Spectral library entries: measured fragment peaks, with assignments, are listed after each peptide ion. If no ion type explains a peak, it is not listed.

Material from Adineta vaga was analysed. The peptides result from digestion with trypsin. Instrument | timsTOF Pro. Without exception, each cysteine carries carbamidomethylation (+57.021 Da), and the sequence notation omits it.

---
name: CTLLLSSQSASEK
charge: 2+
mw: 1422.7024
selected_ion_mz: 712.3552
mz: [823.380,806.352,936.464,1049.550,357.160,488.255,736.350,521.256,375.170,601.339,363.185,262.087,805.364,1162.644,718.339,416.215,649.322,470.244,403.684]
intensity: [100,61,60,41,38,29,28,24,22,21,14,11,10,9,9,8,7,7,6]
annotation: ["y8","y8-NH3","y9","y10","b3-H2O","b4","y7","y5","b3","b5","y3","b2","y8-H2O","y11","y7-H2O","y4-H2O","y6","b4-H2O","y8-NH3++"]
Certainty: firm